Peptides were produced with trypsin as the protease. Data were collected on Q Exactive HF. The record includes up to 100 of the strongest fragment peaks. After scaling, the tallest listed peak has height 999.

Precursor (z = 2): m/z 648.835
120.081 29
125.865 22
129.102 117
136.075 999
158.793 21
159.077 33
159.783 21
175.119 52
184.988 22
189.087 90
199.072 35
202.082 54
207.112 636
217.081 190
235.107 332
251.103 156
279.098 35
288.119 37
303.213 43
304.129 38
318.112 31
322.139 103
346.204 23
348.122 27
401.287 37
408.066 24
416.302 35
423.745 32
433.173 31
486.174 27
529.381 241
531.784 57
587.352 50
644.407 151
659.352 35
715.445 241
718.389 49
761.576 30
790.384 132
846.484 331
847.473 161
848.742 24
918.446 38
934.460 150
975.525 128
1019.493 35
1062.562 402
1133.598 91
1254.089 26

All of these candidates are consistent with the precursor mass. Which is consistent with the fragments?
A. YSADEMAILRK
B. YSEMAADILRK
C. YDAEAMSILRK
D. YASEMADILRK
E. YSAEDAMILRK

Answer: D

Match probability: 99%
What each peak is: [(136.075, "imm. Y"), (207.112, "a2"), (1062.562, "y9"), (235.107, "b2"), (846.484, "y7"), (529.381, "y4"), (715.445, "y6"), (217.081, "int SE"), (644.407, "y5"), (975.525, "y8"), (129.102, "y1-H2O"), (322.139, "b3"), (1133.598, "y10"), (189.087, "int SE-CO"), (531.784, "y9++"), (303.213, "y2"), (304.129, "b3-H2O"), (288.119, "int ASE"), (199.072, "int SE-H2O"), (159.077, "int AS"), (423.745, "y7++"), (433.173, "b4-H2O"), (318.112, "int MAD"), (348.122, "int SEM")]